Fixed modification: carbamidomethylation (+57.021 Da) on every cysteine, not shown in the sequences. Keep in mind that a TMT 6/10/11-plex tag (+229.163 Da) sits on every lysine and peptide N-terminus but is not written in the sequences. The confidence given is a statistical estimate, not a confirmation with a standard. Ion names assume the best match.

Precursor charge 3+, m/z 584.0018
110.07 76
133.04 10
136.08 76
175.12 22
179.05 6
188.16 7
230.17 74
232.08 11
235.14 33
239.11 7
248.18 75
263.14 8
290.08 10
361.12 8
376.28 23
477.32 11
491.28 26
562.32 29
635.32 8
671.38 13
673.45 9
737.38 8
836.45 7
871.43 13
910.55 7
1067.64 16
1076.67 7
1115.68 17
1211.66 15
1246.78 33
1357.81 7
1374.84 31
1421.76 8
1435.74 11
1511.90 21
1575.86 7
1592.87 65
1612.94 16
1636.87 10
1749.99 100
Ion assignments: y1 +R at 175.12 | y5 at 635.32 | y10 at 1421.76 | b6 at 1115.68 | p at 1749.99 | tag ion at 230.17
Interpretation: VEQATKPSFER (90%)
Mods: only the fixed ones
Chemical formula: C72[13C]8H130N18[15N]2O23
Share of listed intensity explained: 24%
Cleavages seen: 3 of 10
Organism: Homo sapiens
Residues the ladder does not order: E2-K6, P7-E10

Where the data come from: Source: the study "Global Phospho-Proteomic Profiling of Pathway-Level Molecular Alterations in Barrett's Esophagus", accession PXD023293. The sample material stems from Homo sapiens. Peptides were generated by digestion with trypsin. Instrument of acquisition: Q Exactive HF-X. Fragments with a clear isotope pattern were recalculated as singly charged ions.